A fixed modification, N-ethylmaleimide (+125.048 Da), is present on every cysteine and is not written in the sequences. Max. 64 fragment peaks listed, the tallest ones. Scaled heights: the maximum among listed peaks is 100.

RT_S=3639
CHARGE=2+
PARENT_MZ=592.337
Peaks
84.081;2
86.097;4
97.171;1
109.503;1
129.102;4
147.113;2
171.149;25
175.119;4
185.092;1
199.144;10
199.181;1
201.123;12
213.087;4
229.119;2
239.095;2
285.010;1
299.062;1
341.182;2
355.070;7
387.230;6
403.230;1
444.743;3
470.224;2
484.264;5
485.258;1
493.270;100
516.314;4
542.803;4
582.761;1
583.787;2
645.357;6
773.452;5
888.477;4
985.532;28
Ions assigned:
m/z 84.081: immonium K-NH3
m/z 86.097: immonium L/I
m/z 171.149: a2
m/z 175.119: y1
m/z 185.092: internal PD-CO
m/z 199.144: b2
m/z 201.123: internal VE-CO
m/z 213.087: internal PD
m/z 229.119: internal VE
m/z 341.182: internal PDK
m/z 387.230: y6(2+)
m/z 403.230: y3
m/z 444.743: y7(2+)
m/z 470.224: internal PDKE
m/z 484.264: y8-H2O(2+)
m/z 493.270: y8(2+)
m/z 516.314: y4
m/z 542.803: y9(2+)
m/z 645.357: y5
m/z 773.452: y6
m/z 888.477: y7
m/z 985.532: y8
Proposed peptide: VVPDKEIVER [firm, 99%]
Modifications: none; Elemental formula: C52H90N14O17; Theoretical neutral mass: 1182.6608 Da; Matched intensity: 90%; Bonds covered: 8 of 9; Precursor neutral mass: 1182.659 Da

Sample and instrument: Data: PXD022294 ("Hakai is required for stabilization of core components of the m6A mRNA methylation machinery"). The biological source of the sample is Drosophila melanogaster. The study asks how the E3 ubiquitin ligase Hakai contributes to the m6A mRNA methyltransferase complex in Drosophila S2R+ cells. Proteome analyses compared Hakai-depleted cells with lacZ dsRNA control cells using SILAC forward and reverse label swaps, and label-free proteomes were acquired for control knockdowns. Conditions of this sample: strain: S2R+; material: cells; genotype: control knockdown (lacZ dsRNA). The protease used was trypsin. Instrument: Q Exactive Plus, HCD.